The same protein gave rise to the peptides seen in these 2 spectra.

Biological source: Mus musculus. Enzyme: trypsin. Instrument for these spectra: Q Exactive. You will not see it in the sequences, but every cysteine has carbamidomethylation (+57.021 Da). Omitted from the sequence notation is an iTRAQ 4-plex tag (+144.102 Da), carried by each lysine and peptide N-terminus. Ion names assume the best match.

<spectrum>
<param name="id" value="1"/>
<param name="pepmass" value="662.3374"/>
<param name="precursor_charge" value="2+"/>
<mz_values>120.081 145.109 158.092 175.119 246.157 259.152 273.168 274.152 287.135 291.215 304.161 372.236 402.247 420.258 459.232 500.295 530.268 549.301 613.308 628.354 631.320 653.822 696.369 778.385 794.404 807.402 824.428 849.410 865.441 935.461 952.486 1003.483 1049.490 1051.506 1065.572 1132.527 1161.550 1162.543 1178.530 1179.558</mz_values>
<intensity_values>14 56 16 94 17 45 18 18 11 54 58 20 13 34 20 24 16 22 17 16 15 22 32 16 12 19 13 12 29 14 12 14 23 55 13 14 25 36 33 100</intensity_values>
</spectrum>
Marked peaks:
| m/z | ion |
|---|---|
| 120.08 | Imm-F |
| 145.11 | cleaved tag |
| 158.09 | y1-NH3 |
| 175.12 | y1 |
| 273.17 | b1 |
| 287.14 | y2-NH3 |
| 304.16 | y2 |
| 459.23 | b3 |
| 530.27 | b4 |
| 613.31 | b5-H2O |
| 631.32 | b5 |
| 653.82 | precursor-NH3^2+ |
| 778.39 | b6 |
| 794.40 | y6 |
| 865.44 | y7 |
| 1003.48 | b8-NH3 |
| 1051.51 | y9 |
| 1132.53 | b9-NH3 |
Putative peptide: QGEATFIEER (99%)

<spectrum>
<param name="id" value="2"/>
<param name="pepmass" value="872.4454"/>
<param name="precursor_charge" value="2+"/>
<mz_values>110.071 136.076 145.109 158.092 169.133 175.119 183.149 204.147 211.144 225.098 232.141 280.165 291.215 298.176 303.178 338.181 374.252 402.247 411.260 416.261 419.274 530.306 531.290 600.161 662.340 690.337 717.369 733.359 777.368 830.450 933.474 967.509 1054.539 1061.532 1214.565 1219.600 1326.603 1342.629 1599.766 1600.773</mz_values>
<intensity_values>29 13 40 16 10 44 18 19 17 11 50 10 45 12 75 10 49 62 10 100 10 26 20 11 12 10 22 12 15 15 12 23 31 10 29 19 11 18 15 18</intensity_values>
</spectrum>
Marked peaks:
| m/z | ion |
|---|---|
| 110.07 | Imm-H |
| 145.11 | cleaved tag |
| 158.09 | y1-NH3 |
| 175.12 | y1 |
| 204.15 | a1 |
| 225.10 | SH internal |
| 232.14 | b1 |
| 303.18 | b2 |
| 338.18 | SHL internal |
| 374.25 | a3 |
| 402.25 | b3 |
| 416.26 | y4 |
| 530.31 | b4 |
| 531.29 | y5 |
| 662.34 | a5 |
| 690.34 | b5 |
| 717.37 | y6 |
| 777.37 | b6 |
| 830.45 | y7 |
| 967.51 | y8 |
| 1054.54 | y9 |
| 1214.57 | y10 |
| 1342.63 | y11 |
Putative peptide: SAVQCSHLWDIAGR (90%)

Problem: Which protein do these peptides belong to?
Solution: Coiled-coil domain-containing protein 183 (Ccdc183, A2AJB1).

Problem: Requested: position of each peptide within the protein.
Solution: QGEATFIEER (227-236), SAVQCSHLWDIAGR (308-321).

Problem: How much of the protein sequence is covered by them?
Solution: 24 out of 534 residues (4%).